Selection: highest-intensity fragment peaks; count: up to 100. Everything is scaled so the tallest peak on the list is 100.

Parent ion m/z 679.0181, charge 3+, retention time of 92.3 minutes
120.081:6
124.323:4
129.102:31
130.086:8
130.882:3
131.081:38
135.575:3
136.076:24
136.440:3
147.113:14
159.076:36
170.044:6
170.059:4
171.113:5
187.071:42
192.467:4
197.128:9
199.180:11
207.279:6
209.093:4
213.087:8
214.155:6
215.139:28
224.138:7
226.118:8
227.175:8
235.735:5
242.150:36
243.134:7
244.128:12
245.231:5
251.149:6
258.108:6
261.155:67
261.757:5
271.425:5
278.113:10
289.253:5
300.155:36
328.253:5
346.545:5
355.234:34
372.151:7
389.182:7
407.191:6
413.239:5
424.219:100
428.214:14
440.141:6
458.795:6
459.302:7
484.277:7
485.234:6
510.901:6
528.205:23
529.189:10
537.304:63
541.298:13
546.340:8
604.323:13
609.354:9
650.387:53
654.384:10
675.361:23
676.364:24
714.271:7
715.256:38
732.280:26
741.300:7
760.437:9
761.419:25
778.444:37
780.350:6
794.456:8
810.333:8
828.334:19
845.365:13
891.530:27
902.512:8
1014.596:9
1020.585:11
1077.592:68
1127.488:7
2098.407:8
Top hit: SASDNAGELIGELQLIYNK - high, 99%
Chemical formula: C88H143N23O32
Monoisotopic mass: 2034.0269 Da
Error: +2.7 ppm
Intensity explained: 75%
From protein: ATP synthase gamma chain (atpG, A0A2K8UGA9)
Protein positions: 249-267
Species: Candidatus Thiodictyon
Measured neutral mass: 2034.032 Da
Order not shown by the fragments: S1-A2, S3-E8, G11-E12
Fragment ions:
129.102 → y1-H2O
130.086 → y1-NH3
131.081 → y2++
136.076 → immonium Y
147.113 → y1
159.076 → b2
171.113 → int. IG
187.071 → int. GE
199.180 → int. LI-CO
214.155 → int. LQ-CO
215.139 → int. EL-CO
227.175 → int. LI
242.150 → int. LQ
243.134 → int. EL
244.128 → y2-NH3
258.108 → int. AGE
261.155 → y2
278.113 → int. YN
300.155 → int. GEL
355.234 → int. LQL
372.151 → int. NAGE
407.191 → y3-NH3
413.239 → int. GELI
424.219 → y3
428.214 → int. GELQ
484.277 → int. ELQL
528.205 → b6-H2O
529.189 → b6-NH3
537.304 → y4
650.387 → y5
714.271 → b8-H2O
715.256 → b8-NH3
732.280 → b8
761.419 → y6-NH3
778.444 → y6
828.334 → b9-NH3
845.365 → b9
891.530 → y7
1077.592 → y9
1127.488 → b12-NH3

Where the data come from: The sample was sourced from Candidatus Thiodictyon syntrophicum str. Cad16. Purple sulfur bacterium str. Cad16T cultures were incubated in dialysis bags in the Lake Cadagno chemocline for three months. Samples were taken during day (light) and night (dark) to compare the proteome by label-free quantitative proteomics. Experimental condition: strain: Cad16T; genome: GCA_002813775.1; material: cells from in situ dialysis bag culture; medium: autotrophic Pfennig's medium II; setting: Lake Cadagno chemocline, in situ. Digestion enzyme: trypsin. These are HCD spectra acquired on Q Exactive.